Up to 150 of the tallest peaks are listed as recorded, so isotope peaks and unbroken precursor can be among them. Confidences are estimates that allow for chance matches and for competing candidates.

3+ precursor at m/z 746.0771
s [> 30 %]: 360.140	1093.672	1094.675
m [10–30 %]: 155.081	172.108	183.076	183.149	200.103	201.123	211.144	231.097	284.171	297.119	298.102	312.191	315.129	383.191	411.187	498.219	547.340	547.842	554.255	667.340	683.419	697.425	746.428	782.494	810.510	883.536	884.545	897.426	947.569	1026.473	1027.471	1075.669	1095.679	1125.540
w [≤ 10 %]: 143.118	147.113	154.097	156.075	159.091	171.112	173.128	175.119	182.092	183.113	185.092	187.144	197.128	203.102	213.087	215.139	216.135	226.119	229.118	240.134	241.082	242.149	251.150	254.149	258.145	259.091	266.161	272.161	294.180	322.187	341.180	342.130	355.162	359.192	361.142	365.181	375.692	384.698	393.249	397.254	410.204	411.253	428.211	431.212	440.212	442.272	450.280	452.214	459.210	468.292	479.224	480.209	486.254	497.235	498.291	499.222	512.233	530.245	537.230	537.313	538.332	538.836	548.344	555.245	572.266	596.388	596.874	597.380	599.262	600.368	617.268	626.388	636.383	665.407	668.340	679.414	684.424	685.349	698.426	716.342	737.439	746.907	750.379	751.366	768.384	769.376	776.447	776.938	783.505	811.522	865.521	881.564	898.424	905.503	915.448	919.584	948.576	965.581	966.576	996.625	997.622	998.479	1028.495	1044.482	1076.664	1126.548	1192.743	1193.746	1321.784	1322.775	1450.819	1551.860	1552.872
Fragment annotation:
- 147.113: y1 +K
- 284.171: y2 +H
- 397.254: y3 +L
- 468.292: y4 +A
- 596.388: y5 +K
- 683.419: y6 +S
- 782.494: y7 +V
- 883.536: y8 +T
- 442.272: y8^2
- 996.625: y9 +L
- 1093.672: y10 +P
- 547.340: y10^2
- 1192.743: y11 +V
- 596.874: y11^2
- 1321.784: y12 +E
- 1450.819: y13 +E
- 1551.860: y14 +T
- 776.447: y14^2
- 200.103: b2 +QA
- 315.129: b3 +D
- 428.211: b4 +L
- 572.266: b6 +SG
- 685.349: b7 +I
- 915.448: b9 +TE
- 1044.482: b10 +E
- 266.161: y2-18
- 450.280: y4-18
- 665.407: y6-18
- 865.521: y8-18
- 1075.669: y10-18
- 538.332: y10-18^2
- 182.092: b2-18
- 183.076: b2-17
- 297.119: b3-18
- 298.102: b3-17
- 410.204: b4-18
- 411.187: b4-17
- 497.235: b5-18
- 498.219: b5-17
- 554.255: b6-18
- 555.245: b6-17
- 667.340: b7-18
- 768.384: b8-18
- 769.376: b8-17
- 897.426: b9-18
- 1026.473: b10-18
- 1125.540: b11-18
- 172.108: a2
- 143.118: GI-28 internal
- 171.112: GI internal
- 173.128: LS-28 internal
- 183.113: LS-18 internal
- 183.149: PL-28 internal
- 187.144: IT-28 internal
- 197.128: VP internal
- 201.123: LS internal
- 203.102: TE-28 internal
- 211.144: PL internal
- 213.087: TE-18 internal
- 215.139: IT internal
- 216.135: SK internal
- 229.118: DL internal
- 231.097: TE internal
- 240.134: LSG-18 internal
- 241.082: EE-18 internal
- 251.150: LH internal
- 254.149: GIT-18 internal
- 258.145: LSG internal
- 259.091: EE internal
- 272.161: GIT internal
- 294.180: PLT-18 internal
- 312.191: PLT internal
- 322.187: ALH internal
- 342.130: TEE-18 internal
- 359.192: SGIT internal
- 360.140: TEE internal
- 459.210: TEEV internal
- 498.291: PLTVS internal
- 626.388: PLTVSK internal
- 361.142: TEE internal+i
- 499.222: b5-17+i
- 538.836: y10-18^2+i
- 547.842: y10^2+i
- 548.344: y10^2+2i
- 597.380: y11^2+i
- 668.340: b7-18+i
- 684.424: y6+i
- 884.545: y8+i
- 898.424: b9-18+i
- 997.622: y9+i
- 1027.471: b10-18+i
- 1076.664: y10-18+i
- 1094.675: y10+i
- 1095.679: y10+2i
- 1126.548: b11-18+i
- 1193.746: y11+i
- 1552.872: y14+i
Rank 1: QADLSGITEEVPLTVSKALHK [confident, 99%]
Monoisotopic mass: 2235.2111 Da
Precursor error: -0.7 ppm
Cleavages seen: 18 of 20
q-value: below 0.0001
Observed mass: 2235.209 Da

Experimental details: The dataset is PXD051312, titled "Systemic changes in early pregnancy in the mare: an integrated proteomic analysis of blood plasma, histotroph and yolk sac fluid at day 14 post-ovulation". Sample origin: Equus caballus. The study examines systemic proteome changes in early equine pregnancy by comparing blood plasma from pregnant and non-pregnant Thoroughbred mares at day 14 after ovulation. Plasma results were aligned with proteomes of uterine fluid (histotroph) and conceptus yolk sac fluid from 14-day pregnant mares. The proteins had been digested by trypsin. Peptide fragmentation: HCD.